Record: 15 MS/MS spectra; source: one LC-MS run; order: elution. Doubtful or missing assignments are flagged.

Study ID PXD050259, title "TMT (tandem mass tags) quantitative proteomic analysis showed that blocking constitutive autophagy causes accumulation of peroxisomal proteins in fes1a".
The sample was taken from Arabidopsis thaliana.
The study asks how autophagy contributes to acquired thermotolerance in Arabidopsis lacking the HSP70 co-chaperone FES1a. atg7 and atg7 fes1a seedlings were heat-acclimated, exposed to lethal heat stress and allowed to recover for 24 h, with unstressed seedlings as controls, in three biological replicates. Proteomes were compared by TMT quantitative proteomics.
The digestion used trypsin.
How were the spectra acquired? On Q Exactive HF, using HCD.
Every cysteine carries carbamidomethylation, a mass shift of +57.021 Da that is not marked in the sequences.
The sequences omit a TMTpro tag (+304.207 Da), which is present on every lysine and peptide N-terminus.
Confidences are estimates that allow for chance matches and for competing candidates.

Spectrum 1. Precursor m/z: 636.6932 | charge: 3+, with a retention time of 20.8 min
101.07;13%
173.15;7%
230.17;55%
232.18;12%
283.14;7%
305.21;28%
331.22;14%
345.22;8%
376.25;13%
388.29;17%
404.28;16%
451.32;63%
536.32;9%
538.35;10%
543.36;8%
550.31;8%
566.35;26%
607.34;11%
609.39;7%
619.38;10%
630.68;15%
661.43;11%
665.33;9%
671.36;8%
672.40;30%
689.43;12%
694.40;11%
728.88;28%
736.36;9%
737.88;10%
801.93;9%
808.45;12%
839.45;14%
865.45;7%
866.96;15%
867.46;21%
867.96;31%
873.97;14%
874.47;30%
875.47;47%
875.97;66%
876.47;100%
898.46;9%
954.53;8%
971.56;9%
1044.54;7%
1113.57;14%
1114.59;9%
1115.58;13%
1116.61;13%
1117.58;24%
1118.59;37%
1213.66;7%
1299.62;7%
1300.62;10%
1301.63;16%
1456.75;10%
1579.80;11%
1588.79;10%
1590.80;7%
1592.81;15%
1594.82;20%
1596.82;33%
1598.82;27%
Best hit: VREPGQQNQDK at M+1 99%
Molecular formula: C68[13C]14H137N21[15N]4O26
Bonds covered: 7 of 10
Matched peaks:
451.32: y1
672.40: b3-NH3
728.88: b10++
305.21: whole tag
566.35: y2
404.28: b1
630.68: parent-NH3+++
101.07: immonium Q
689.43: b3
808.45: y4
661.43: a3
607.34: b8++
694.40: y3
1456.75: b10
971.56: b6
345.22: b3++
954.53: b6-NH3
671.36: b9++
550.31: b7++
543.36: b2-NH3
283.14: internal PGQ
1213.66: b8

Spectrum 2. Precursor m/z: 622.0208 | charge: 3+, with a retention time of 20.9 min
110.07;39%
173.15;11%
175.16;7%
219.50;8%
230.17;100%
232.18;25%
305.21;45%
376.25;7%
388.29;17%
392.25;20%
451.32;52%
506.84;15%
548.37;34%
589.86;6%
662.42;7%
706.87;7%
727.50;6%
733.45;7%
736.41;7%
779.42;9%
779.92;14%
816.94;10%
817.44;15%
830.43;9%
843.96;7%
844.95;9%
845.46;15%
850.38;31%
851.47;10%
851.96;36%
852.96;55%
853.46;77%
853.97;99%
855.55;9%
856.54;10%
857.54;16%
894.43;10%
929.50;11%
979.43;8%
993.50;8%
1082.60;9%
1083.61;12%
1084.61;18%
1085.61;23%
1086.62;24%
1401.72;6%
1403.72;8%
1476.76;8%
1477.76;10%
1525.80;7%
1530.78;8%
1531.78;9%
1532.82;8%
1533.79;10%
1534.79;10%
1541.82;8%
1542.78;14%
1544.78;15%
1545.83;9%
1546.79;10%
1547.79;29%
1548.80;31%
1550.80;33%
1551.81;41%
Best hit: SGGDGGDEKK at M+2 55%; anything else 45%
Matched peaks:
451.32: y1
305.21: whole tag
850.38: b7
392.25: b1
506.84: y3++
979.43: b8

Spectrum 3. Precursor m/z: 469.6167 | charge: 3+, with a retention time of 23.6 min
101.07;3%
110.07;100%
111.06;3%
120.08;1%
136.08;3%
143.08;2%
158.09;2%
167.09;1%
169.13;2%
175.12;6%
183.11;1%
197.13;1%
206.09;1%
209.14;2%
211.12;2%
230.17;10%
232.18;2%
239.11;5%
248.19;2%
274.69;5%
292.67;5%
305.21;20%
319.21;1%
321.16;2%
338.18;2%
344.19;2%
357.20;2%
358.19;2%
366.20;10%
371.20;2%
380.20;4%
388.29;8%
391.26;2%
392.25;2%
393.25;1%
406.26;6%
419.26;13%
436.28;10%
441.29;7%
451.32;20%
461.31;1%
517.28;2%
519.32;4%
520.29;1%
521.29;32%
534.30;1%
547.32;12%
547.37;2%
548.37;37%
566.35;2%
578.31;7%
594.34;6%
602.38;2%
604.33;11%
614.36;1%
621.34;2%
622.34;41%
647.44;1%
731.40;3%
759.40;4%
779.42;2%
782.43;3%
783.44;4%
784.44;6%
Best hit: TDTHVPK at M+1 98%
Molecular formula: C50[13C]14H106N12[15N]4O18
Bonds covered: 6 of 6
Matched peaks:
110.07: immonium H
622.34: b3
548.37: y2
521.29: b2
451.32: y1
305.21: whole tag
604.33: b3-H2O
406.26: b1
594.34: a3
239.11: internal TH
274.69: y2++
380.20: b4++
759.40: b4
731.40: a4
211.12: internal TH-CO
338.18: internal THV
371.20: b4-H2O++
169.13: internal VP-CO
647.44: y3
197.13: internal VP

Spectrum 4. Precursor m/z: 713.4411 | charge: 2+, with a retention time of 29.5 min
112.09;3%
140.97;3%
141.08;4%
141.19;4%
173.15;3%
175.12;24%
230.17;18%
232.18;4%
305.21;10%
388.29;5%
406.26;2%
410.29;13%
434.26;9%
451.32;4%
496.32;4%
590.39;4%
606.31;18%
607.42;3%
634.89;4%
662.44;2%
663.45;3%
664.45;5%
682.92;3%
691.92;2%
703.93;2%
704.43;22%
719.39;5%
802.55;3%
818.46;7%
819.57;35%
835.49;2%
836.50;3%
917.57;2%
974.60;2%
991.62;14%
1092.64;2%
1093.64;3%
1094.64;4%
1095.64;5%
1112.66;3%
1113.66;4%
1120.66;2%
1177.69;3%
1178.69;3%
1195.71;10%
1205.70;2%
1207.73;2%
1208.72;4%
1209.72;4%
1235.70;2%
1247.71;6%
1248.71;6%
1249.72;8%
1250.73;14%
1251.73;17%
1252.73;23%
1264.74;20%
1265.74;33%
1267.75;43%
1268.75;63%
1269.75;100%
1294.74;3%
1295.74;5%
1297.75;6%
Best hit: EGDLVKR at M+1 95%
Molecular formula: C50[13C]14H111N13[15N]4O18
Bonds covered: 5 of 6
Matched peaks:
819.57: y4
175.12: y1
704.43: parent-NH3++
606.31: b3
991.62: y6
410.29: y4++
305.21: whole tag
434.26: b1
818.46: b5
719.39: b4
590.39: y2-NH3
496.32: y6++
802.55: y4-NH3
607.42: y2
112.09: immonium R-NH3
406.26: a1
703.93: parent-H2O++
974.60: y6-NH3
917.57: y5-NH3

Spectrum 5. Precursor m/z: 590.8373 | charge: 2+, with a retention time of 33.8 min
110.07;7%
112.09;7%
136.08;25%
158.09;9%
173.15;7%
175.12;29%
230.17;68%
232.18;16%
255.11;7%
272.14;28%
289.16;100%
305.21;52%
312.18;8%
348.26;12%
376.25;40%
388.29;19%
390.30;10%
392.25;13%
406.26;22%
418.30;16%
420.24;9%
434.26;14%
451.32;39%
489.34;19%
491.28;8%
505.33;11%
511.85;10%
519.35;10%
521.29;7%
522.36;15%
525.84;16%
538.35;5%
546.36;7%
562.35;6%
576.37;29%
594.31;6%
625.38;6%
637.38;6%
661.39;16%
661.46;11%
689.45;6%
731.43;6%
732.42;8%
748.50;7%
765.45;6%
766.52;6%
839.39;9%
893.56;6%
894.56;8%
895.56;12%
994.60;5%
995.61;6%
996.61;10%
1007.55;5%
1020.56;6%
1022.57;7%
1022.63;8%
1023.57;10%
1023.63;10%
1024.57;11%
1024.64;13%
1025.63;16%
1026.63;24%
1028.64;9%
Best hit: SIALSDNR at M+1 99%
Molecular formula: C43[13C]7H87N13[15N]2O17
Bonds covered: 6 of 7
Matched peaks:
289.16: y2
305.21: whole tag
576.37: b3
175.12: y1
272.14: y2-NH3
392.25: b1
505.33: b2
661.46: a4
158.09: y1-NH3
112.09: immonium R-NH3
689.45: b4

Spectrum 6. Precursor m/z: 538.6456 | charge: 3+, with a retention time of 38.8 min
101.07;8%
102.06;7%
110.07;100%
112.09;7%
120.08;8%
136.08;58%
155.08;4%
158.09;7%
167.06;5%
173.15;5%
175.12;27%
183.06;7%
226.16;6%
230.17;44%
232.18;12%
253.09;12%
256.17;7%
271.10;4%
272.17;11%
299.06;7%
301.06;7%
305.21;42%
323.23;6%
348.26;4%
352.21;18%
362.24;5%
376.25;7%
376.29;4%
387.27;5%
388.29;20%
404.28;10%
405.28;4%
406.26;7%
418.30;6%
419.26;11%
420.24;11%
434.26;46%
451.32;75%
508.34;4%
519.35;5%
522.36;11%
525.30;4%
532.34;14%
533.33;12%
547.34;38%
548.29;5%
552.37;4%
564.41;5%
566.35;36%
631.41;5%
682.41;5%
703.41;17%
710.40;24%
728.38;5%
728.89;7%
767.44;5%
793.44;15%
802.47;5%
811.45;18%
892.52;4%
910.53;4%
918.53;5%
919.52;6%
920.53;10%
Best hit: EIYTVHDK at M+1 99%
Molecular formula: C61[13C]14H119N13[15N]4O21
Bonds covered: 7 of 7
Matched peaks:
110.07: immonium H
451.32: y1
136.08: immonium Y
434.26: b1
305.21: whole tag
547.34: b2
566.35: y2
710.40: b3
811.45: b4
352.21: y3++
703.41: y3
793.44: b4-H2O
253.09: internal HD
102.06: immonium E
406.26: a1
519.35: a2
682.41: a3
802.47: y4
910.53: b5
892.52: b5-H2O

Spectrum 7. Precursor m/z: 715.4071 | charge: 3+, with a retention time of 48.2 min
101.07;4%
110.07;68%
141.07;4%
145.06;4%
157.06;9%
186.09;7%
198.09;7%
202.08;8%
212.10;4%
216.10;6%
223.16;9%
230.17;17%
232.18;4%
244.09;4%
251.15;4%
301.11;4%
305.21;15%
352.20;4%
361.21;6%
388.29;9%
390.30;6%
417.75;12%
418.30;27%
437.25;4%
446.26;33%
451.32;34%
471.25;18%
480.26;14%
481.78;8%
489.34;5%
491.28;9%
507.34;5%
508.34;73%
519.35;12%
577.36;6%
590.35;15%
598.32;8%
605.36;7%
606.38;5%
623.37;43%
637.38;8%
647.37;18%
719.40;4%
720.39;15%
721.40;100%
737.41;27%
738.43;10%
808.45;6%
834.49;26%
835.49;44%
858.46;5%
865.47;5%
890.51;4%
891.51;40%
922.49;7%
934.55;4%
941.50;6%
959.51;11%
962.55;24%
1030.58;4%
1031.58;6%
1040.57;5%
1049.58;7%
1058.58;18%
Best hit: GEVGPNTVHIPTGEK at M+1 95%
Molecular formula: C82[13C]14H157N21[15N]4O29
Bonds covered: 11 of 14
Matched peaks:
721.40: y4-NH3
110.07: immonium H
835.49: y5
451.32: y1
1058.58: b8
647.37: b4
305.21: whole tag
590.35: b3
959.51: b7
738.43: y4
491.28: b2
598.32: b9++
637.38: y3
941.50: b7-H2O
361.21: y4-NH3++
858.46: b6
1040.57: b8-H2O
1030.58: a8

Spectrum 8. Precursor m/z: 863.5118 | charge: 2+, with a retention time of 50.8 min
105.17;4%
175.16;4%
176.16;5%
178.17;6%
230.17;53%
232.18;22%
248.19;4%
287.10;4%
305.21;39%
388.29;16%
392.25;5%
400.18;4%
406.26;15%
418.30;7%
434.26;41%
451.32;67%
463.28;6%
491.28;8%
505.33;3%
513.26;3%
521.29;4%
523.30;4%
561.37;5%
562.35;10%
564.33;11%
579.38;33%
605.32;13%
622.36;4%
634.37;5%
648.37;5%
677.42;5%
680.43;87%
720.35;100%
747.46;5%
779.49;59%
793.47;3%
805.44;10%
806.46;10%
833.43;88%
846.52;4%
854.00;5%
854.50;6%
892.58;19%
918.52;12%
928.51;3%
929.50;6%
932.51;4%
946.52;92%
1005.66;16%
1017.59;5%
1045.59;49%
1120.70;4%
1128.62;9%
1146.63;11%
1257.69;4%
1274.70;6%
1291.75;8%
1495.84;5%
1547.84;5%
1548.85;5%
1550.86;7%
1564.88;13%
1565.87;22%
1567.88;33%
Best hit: EGNDLIVTQK at M+1 99%
Molecular formula: C63[13C]14H131N15[15N]4O24
Bonds covered: 9 of 9
Matched peaks:
720.35: b4
946.52: b6
833.43: b5
680.43: y3
451.32: y1
779.49: y4
1045.59: b7
434.26: b1
305.21: whole tag
579.38: y2
892.58: y5
1005.66: y6
406.26: a1
605.32: b3
918.52: a6
1146.63: b8
805.44: a5
562.35: y2-NH3
1128.62: b8-H2O
1291.75: y9
491.28: b2
1274.70: b9
854.50: parent-NH3++
463.28: a2
929.50: b6-NH3
561.37: y2-H2O
854.00: parent-H2O++
1017.59: a7
400.18: internal GNDL
287.10: internal GND
928.51: b6-H2O

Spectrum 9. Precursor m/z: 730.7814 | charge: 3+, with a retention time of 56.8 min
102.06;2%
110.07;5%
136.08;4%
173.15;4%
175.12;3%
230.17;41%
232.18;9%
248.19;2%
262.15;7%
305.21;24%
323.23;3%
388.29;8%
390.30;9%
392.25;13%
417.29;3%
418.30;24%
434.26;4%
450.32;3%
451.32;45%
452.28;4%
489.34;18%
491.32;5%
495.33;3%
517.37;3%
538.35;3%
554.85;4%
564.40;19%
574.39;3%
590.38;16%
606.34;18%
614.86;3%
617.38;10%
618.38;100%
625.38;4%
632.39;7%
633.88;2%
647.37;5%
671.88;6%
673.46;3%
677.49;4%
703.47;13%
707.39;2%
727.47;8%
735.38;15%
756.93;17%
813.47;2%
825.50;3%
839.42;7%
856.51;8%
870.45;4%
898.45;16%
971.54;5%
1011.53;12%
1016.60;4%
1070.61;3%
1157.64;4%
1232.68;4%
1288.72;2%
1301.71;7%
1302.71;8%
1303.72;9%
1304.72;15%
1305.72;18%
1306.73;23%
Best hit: EKIETSTDILK at M+1 99%
Molecular formula: C79[13C]21H172N16[15N]6O30
Bonds covered: 5 of 10
Matched peaks:
451.32: y1
305.21: whole tag
564.40: y2
756.93: b8++
554.85: b4++
677.49: y3
434.26: b1
102.06: immonium E
813.47: b9++

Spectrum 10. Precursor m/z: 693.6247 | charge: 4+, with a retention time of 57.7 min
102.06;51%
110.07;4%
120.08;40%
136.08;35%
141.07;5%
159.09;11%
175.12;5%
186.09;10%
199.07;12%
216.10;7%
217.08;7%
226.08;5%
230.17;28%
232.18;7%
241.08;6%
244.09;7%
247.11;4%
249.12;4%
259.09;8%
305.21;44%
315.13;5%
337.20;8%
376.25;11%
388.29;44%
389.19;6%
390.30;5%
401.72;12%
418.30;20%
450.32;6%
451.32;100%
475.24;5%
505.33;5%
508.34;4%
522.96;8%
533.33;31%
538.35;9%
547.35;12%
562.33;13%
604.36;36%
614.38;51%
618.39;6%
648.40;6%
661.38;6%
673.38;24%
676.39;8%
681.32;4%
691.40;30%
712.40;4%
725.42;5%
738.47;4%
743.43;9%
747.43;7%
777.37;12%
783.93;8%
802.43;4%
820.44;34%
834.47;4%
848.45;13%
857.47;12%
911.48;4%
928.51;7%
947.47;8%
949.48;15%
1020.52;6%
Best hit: IDASEEANKEFANEYK at M+1 99%
Molecular formula: C104[13C]21H195N23[15N]6O40
Bonds covered: 14 of 15
Matched peaks:
451.32: y1
102.06: immonium E
614.38: y2
305.21: whole tag
120.08: immonium F
604.36: b3
136.08: immonium Y
820.44: b5
533.33: b2
691.40: b4
673.38: b4-H2O
418.30: b1
949.48: b6
848.45: b10++
199.07: internal SE-H2O
547.35: internal NK
857.47: y4
186.09: internal AN
743.43: y3
676.39: internal NKE
259.09: internal EE
783.93: b9++
747.43: internal EANK
216.10: internal NE-CO
244.09: internal NE
217.08: internal SE
928.51: y5
241.08: internal EE-H2O
618.39: internal ANK
1020.52: b7
226.08: internal NE-H2O
390.30: a1
725.42: y3-H2O
505.33: a2
315.13: internal EAN
911.48: y5-NH3
802.43: b5-H2O

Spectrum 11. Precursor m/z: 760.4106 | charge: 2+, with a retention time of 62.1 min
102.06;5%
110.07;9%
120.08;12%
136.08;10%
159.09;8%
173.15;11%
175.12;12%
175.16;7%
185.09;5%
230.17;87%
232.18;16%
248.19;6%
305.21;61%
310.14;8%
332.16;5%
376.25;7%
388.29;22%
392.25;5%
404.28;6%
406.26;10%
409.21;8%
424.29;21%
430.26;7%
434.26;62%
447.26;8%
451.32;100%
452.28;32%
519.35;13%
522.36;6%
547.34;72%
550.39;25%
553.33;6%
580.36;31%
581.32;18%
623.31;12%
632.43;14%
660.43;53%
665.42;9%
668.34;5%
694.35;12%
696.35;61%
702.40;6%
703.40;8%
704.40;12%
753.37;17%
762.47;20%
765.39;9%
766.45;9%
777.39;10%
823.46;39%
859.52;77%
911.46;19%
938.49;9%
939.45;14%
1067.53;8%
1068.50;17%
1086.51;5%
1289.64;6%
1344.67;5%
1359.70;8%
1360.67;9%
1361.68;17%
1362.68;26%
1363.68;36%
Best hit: FEDGWEK at M+1 99%
Molecular formula: C58[13C]14H105N11[15N]4O20
Bonds covered: 6 of 6
Matched peaks:
451.32: y1
305.21: whole tag
696.35: b3
823.46: y4
452.28: b1
580.36: y2
424.29: a1
911.46: a5
581.32: b2
753.37: b4
1068.50: b6
939.45: b5
120.08: immonium F
938.49: y5
766.45: y3
1067.53: y6
159.09: immonium W
553.33: a2
102.06: immonium E

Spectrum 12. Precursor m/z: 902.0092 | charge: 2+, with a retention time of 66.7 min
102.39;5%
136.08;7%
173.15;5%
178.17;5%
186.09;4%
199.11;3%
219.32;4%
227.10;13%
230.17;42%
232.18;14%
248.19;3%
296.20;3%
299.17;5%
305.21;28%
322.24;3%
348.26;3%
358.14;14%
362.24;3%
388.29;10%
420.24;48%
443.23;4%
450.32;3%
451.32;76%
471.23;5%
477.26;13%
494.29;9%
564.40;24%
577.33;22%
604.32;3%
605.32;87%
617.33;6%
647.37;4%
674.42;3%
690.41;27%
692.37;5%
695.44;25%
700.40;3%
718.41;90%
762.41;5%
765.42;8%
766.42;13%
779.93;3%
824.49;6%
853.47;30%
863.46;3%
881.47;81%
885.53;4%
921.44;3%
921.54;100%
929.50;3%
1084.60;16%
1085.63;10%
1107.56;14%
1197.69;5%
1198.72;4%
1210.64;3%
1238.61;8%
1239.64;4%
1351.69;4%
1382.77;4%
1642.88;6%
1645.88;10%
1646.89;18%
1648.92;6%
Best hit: DGQLYPEMIK at M+1 99%
Molecular formula: C69[13C]14H134N14[15N]4O23S
Bonds covered: 9 of 9
Matched peaks:
921.54: y5
718.41: b4
605.32: b3
881.47: b5
451.32: y1
420.24: b1
853.47: a5
305.21: whole tag
690.41: a4
695.44: y3
564.40: y2
577.33: a3
1084.60: y6
1107.56: b7
358.14: internal PEM
477.26: b2
227.10: internal PE
1238.61: b8
136.08: immonium Y
824.49: y4
1197.69: y7
471.23: internal PEMI
299.17: internal GQL
1382.77: y9
1351.69: b9
186.09: internal GQ
199.11: internal PE-CO
863.46: b5-H2O
700.40: b4-H2O

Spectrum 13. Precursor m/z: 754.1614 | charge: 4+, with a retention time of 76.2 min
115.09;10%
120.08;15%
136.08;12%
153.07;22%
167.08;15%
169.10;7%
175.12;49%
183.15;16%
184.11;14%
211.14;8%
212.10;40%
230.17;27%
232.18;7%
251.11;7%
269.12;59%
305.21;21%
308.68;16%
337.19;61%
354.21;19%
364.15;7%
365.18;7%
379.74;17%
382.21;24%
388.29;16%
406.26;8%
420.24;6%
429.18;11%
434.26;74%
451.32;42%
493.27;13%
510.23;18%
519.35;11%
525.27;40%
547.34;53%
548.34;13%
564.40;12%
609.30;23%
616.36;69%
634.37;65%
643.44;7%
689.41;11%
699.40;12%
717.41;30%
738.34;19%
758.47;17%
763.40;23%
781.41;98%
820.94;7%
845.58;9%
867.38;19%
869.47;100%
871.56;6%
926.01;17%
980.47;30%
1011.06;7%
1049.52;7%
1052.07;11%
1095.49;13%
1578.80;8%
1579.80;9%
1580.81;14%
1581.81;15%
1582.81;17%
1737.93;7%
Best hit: EISM[+15.9949]PNGLLPLKDIEEVGYDR at M+1 99%
Molecular formula: C121[13C]14H220N28[15N]4O42S
Bonds covered: 16 of 20
Matched peaks:
869.47: y12++
781.41: b4
434.26: b1
616.36: b3-H2O
634.37: b3
269.12: internal PNG
547.34: b2
175.12: y1
212.10: internal PN
980.47: y8
717.41: b4-CH4SO
382.21: internal PNGL
609.30: y5
763.40: b4-H2O
305.21: whole tag
738.34: y6
867.38: y7
510.23: y4
758.47: internal PLKD
926.01: y13++
183.15: internal LP-CO
184.11: internal PN-CO
1095.49: y9
548.34: internal KD
136.08: immonium Y
519.35: a2
406.26: a1
211.14: internal LP
1049.52: b7
643.44: internal PLK
820.94: y11++
1011.06: y15++
1737.93: y12
871.56: internal PLKDI

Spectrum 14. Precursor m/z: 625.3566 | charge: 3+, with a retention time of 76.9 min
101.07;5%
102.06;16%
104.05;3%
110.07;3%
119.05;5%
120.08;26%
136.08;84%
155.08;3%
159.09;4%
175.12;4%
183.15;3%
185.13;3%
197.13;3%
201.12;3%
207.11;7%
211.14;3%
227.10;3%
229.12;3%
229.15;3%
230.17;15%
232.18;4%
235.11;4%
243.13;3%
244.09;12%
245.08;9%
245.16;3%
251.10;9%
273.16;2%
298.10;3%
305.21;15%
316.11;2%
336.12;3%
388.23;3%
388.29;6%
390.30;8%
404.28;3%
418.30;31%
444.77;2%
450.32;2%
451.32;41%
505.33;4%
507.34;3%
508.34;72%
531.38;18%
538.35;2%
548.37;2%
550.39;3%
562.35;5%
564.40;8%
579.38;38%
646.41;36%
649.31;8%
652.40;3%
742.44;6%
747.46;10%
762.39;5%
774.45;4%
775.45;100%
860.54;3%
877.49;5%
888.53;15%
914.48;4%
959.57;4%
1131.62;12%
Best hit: IIDEIAGDYAGK at M+1 99%
Molecular formula: C72[13C]14H139N15[15N]4O26
Bonds covered: 10 of 11
Matched peaks:
775.45: b4
136.08: immonium Y
508.34: y2
451.32: y1
579.38: y3
646.41: b3
418.30: b1
531.38: b2
102.06: immonium E
305.21: whole tag
888.53: b5
1131.62: b8
244.09: internal AGD
747.46: a4
245.08: internal DE
390.30: a1
207.11: internal YA-CO
742.44: y4
562.35: y3-NH3
914.48: y6
959.57: b6
235.11: internal YA
201.12: internal ID-CO
229.12: internal ID
860.54: a5
336.12: internal GDY
185.13: internal IA
243.13: internal EI

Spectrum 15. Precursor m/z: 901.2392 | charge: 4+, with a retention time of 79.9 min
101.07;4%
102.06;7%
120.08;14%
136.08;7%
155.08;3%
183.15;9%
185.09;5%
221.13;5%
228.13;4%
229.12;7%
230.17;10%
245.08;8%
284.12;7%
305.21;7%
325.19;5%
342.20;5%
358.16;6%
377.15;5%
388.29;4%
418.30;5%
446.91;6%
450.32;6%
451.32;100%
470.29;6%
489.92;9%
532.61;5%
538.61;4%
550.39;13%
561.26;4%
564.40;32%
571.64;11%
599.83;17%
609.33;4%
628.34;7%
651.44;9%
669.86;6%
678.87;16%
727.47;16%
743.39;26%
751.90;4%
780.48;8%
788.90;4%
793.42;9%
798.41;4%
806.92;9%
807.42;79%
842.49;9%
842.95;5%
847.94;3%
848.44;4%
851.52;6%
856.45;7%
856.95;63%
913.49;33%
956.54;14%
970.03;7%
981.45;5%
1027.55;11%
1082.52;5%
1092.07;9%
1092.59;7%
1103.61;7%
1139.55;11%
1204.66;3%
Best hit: SKDSGDGTEQVLLDELTTFNDYIK at M+1 99%
Molecular formula: C140[13C]21H257N31[15N]6O54
Bonds covered: 18 of 23
Matched peaks:
451.32: y1
807.42: b10++
856.95: b11++
913.49: b12++
564.40: y2
743.39: b9++
599.83: b6++
727.47: y3
678.87: b8++
120.08: immonium F
956.54: y5
1027.55: b14++
1092.07: b15++
842.49: y4
245.08: internal DE
628.34: b7++
305.21: whole tag
1103.61: y6
970.03: b13++
136.08: immonium Y
102.06: immonium E
229.12: internal LD
358.16: internal LDE
470.29: b3++
669.86: b8-H2O++
342.20: internal LLD
377.15: internal FND
848.44: b11-NH3++
101.07: immonium Q
228.13: internal QV
798.41: b10-H2O++
847.94: b11-H2O++
1204.66: y7